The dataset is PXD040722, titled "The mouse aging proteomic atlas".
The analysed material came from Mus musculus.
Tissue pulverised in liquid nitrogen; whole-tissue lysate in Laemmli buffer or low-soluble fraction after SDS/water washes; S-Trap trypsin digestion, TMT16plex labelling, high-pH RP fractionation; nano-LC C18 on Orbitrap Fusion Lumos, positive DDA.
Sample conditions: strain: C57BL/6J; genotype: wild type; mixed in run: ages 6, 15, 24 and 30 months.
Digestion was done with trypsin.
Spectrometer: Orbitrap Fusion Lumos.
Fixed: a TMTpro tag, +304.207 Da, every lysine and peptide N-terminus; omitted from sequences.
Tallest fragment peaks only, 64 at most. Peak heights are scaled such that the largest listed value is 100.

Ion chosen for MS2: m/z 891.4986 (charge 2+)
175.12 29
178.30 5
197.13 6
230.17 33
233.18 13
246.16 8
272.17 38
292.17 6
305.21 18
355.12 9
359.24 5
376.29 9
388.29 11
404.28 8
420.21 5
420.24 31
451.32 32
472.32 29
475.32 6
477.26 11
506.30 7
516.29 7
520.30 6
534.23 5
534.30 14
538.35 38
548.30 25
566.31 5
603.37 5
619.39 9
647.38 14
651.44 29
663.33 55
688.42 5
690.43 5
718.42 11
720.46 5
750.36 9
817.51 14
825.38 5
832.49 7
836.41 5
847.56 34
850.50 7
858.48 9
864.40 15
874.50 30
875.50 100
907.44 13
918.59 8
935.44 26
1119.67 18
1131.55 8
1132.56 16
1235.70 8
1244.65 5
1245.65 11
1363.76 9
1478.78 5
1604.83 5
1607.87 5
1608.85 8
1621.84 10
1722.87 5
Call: DGAN[Deamidated]SNAPVLSK (99%)
Modifications: deamidation on N4 | Chemical formula: C64[13C]14H130N16[15N]4O26 | Share of listed intensity explained: 40% | Bond coverage: 10 of 11 | From protein: Cubilin (Cubn, Q9JLB4) | Residues: 2284-2295 | Species: Mus musculus | Observed mass: 1780.983 Da | Order taken from the database: P8-V9
Marked peaks: 451.32 -> y1; 538.35 -> y2; 651.44 -> y3; 847.56 -> y5; 918.59 -> y6; 1119.67 -> y8; 420.24 -> b1; 477.26 -> b2; 548.30 -> b3; 663.33 -> b4; 750.36 -> b5; 864.40 -> b6; 935.44 -> b7; 1131.55 -> b9; 1244.65 -> b10; 520.30 -> a3; 836.41 -> a6; 907.44 -> a7; 305.21 -> tag ion